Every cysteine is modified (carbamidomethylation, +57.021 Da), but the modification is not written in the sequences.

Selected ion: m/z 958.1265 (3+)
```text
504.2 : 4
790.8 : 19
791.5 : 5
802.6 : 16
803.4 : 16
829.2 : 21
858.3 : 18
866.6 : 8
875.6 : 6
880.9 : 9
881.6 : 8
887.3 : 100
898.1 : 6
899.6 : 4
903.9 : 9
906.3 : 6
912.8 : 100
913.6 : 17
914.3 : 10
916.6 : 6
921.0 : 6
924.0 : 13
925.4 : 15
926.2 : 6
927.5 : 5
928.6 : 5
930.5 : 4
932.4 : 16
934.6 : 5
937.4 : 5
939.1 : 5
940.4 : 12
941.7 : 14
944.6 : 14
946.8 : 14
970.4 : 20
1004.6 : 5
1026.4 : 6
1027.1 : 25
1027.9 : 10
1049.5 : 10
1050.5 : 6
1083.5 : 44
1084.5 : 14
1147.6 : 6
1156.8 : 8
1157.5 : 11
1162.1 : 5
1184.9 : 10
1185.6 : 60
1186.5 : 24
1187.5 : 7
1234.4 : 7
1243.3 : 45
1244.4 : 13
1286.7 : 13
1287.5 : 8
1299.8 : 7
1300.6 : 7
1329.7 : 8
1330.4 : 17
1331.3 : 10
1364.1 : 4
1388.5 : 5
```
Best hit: VDSSN[Deamidated]GFLIDGYPREVKQGEEFEQK (prob. 0.60); or VDSSNGFLIDGYPREVKQ[Deamidated]GEEFEQK (prob. 0.20)
Localization is not certain.
Assigned peaks, assuming the first: y15²⁺ = 912.8 | y18²⁺ = 1083.5 | y16²⁺ = 970.4 | y20³⁺ = 790.8 | b8-H2O = 803.4 | y13²⁺ = 802.6 | y24³⁺ = 925.4 | b17²⁺ = 940.4 | y20²⁺ = 1184.9 | b10 = 1049.5 | y23²⁺ = 1329.7 | y19²⁺ = 1156.8 | y7 = 866.6 | b23²⁺ = 1299.8 | y19-H2O²⁺ = 1147.6 | b10 M+1 = 1050.5 | y17²⁺ = 1026.4 | b9 = 934.6 | y6-H2O = 791.5 | b5 = 504.2

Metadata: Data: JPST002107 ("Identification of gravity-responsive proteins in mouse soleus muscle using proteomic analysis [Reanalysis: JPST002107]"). Organism: Mus musculus. Sample details: strain: C57BL/6J; material: soleus muscle; treatment: hypergravity. The digesting enzyme was trypsin. Data acquired on LTQ Orbitrap Elite. MS2 resolution: low (0.5 m/z tolerance).